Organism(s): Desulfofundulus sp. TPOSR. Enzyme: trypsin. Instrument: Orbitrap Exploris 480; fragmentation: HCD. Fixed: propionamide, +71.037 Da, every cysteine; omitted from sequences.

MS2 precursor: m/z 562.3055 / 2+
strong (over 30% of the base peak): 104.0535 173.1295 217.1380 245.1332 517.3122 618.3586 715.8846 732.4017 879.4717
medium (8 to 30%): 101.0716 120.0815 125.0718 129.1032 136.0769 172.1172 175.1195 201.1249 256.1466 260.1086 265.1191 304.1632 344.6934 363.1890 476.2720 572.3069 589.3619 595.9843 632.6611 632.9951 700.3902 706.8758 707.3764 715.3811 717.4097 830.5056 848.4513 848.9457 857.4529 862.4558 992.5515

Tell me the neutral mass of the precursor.
1122.596 Da, calculated as (m/z − 1.00728) × 2.

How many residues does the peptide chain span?
Its length is 10 residues.

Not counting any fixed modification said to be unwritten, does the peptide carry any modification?
None.

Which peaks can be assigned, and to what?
{"imm M": 104.05, "imm F": 120.08, "y1": 175.12, "a2": 217.14, "b2": 245.13, "y5": 517.31, "y6": 618.36, "y7-NH3": 715.38, "y7": 732.40, "y8": 879.47, "y9": 992.55}

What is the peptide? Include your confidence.
MLFNTGAITR
Assignment confidence: secure

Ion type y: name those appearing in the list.
y1, y5, y6, y7, y8 and y9.